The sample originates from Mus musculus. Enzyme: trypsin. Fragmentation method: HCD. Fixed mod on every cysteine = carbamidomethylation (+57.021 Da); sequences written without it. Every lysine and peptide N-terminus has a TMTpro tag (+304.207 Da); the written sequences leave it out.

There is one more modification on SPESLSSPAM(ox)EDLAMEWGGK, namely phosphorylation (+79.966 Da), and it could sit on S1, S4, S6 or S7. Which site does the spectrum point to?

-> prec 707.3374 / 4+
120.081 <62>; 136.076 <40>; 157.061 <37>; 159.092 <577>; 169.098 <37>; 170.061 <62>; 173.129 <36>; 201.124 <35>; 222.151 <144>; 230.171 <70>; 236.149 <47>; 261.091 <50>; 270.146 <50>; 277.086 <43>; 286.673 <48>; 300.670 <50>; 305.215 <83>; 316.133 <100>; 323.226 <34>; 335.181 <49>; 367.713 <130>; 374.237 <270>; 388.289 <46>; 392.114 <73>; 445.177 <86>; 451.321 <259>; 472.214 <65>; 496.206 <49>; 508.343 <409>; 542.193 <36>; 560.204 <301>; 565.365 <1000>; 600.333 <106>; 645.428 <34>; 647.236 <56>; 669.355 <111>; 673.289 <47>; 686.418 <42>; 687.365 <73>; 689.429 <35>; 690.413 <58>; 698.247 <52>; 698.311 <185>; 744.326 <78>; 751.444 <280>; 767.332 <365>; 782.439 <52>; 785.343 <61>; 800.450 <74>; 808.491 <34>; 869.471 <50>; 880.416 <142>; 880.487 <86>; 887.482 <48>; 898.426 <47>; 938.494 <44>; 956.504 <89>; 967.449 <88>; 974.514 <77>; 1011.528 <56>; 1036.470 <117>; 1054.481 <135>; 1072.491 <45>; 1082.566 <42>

What is seen for b1 at 472.214 and b3 at 698.311 fits S1 and does not fit S4. Fits S1, not S6: b1 at 472.214, b3 at 698.311 and b4 at 785.343. The assignment to S1 agrees with b1 at 472.214, b3 at 698.311 and b4 at 785.343, while the assignment to S7 does not. With the modification at S1, the peptide reads S(ph)PESLSSPAM(ox)EDLAMEWGGK.

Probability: 98%
Fragment assignments: 159.092 [imm W] | 169.098 [internal PA] | 173.129 [internal SL-CO] | 201.124 [internal SL] | 261.091 [internal ME] | 277.086 [internal M(ox)E] | 305.215 [cleaved tag] | 316.133 [internal PAM(ox)] | 367.713 [y4-NH3^2] | 392.114 [internal M(ox)ED] | 445.177 [internal PAM(ox)E] | 451.321 [y1] | 472.214 [b1] | 508.343 [y2] | 560.204 [internal PAM(ox)ED] | 565.365 [y3] | 600.333 [b3-H3PO4] | 673.289 [internal PAM(ox)EDL] | 687.365 [b4-H3PO4] | 698.311 [b3] | 751.444 [y4] | 767.332 [b4-H2O] | 785.343 [b4] | 800.450 [b5-H3PO4] | 880.416 [b5-H2O] | 880.487 [y5] | 887.482 [b6-H3PO4] | 898.426 [b5] | 967.449 [b6-H2O] | 974.514 [b7-H3PO4] | 1011.528 [y6] | 1054.481 [b7-H2O] | 1072.491 [b7] | 1082.566 [y7]